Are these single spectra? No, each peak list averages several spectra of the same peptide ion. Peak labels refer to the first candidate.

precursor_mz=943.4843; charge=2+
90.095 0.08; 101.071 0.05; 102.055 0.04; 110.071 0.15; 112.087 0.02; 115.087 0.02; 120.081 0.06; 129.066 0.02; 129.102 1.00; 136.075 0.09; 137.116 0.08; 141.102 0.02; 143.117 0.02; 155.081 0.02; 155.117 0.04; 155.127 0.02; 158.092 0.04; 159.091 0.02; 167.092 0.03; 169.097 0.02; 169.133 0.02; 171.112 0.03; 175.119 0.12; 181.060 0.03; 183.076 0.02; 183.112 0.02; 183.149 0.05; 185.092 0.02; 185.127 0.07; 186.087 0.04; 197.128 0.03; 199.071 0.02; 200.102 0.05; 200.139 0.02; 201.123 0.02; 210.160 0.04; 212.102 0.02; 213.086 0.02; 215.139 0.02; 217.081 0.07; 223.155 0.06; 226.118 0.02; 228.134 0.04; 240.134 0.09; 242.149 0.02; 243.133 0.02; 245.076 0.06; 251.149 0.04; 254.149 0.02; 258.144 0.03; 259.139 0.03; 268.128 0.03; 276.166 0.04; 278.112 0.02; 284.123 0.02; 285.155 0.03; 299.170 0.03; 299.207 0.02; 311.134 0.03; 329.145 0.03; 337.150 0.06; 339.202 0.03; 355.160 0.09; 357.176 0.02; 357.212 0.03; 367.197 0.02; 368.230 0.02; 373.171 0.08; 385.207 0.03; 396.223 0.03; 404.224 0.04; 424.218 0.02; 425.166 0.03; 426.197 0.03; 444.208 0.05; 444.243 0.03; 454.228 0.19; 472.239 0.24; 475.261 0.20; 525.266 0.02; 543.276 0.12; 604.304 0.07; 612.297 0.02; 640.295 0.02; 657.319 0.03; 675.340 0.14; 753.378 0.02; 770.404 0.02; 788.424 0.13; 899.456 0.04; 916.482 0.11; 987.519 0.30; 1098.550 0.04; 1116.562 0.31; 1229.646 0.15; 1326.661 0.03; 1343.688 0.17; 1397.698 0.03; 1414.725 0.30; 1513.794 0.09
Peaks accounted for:
y1: 175.119
y2: 276.166
y3: 404.224
y4: 475.261
y5: 604.304
y6: 675.340
y7: 788.424
y8: 916.482
y9: 987.519
y10: 1116.562
y11: 1229.646
y12: 1343.688
y13: 1414.725
y14: 1513.794
b2: 245.076
b3: 373.171
b4: 472.239
b5: 543.276
b6: 657.319
b7: 770.404
b10: 1098.550
y1-NH3: 158.092
y2-NH3: 259.139
y12-NH3: 1326.661
y13-NH3: 1397.698
b3-H2O: 355.160
b4-H2O: 454.228
b5-H2O: 525.266
b6-NH3: 640.295
b7-NH3: 753.378
a2: 217.081
a4: 444.243
int(VA-CO): 143.117
int(VA): 171.112
int(LA): 185.127
int(AN): 186.087
int(AQ): 200.102
int(NL-CO): 200.139
int(LE-CO): 215.139
int(NL): 228.134
int(EK-H2O): 240.134
int(QL): 242.149
int(LE): 243.133
int(EK): 258.144
int(VAN): 285.155
int(ANL): 299.170
int(KVA): 299.207
int(EAQ-H2O): 311.134
int(EAQ): 329.145
int(EKV-H2O): 339.202
int(NLE): 357.176
int(EKV): 357.212
int(LAEA): 385.207
imm Q: 101.071
imm E: 102.055
imm R-NH3: 112.087
Peptide matches: {"DEKVANLEAQLAEAQTR": "high"}
Calculated monoisotopic mass: 1884.9541 Da
Residues the ladder does not order: D1-E2

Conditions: Sample organism: Escherichia coli. The fragments were produced by HCD.